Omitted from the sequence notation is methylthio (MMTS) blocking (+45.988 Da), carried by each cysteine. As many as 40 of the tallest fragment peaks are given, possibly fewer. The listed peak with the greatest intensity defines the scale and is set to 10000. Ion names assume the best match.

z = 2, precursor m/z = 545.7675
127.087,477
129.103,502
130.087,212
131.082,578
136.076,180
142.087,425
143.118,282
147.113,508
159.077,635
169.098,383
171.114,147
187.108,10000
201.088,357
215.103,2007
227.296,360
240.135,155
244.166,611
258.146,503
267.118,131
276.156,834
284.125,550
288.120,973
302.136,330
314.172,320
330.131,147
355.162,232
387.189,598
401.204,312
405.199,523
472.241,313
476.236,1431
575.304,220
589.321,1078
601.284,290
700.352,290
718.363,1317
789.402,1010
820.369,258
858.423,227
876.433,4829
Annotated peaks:
129.103 y1-H2O+
130.087 y1-NH3+
131.082 internal SA-CO
147.113 y1+
159.077 internal SA
187.108 a2+
201.088 internal AE
215.103 b2+
258.146 y2-H2O+
276.156 y2+
284.125 b3-H2O+
288.120 internal SAE
302.136 b3+
314.172 internal AEI
330.131 internal AEE
355.162 b4-H2O+
387.189 y3-H2O+
401.204 internal SAEI
405.199 y3+
476.236 y4+
589.321 y5+
700.352 y6-H2O+
718.363 y6+
789.402 y7+
858.423 y8-H2O+
876.433 y8+
Ranked matches:
* DVSAEIAEEK (prob. 0.99)
Monoisotopic mass: 1089.5190 Da; Explained intensity: 88%; Observed mass: 1089.520 Da

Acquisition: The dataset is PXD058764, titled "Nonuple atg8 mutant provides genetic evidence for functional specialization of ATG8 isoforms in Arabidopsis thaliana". The sample is from Arabidopsis thaliana. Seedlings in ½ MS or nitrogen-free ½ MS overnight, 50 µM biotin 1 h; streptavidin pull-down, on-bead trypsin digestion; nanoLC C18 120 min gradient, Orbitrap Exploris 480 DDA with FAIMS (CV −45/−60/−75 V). The sample: strain: Col-0; material: seedlings, 7-day-old; extract: streptavidin pull-down of biotinylated proteins, on-bead trypsin digest. Proteolysis was carried out with trypsin. Precursors were fragmented using HCD; instrument: Orbitrap Exploris 480.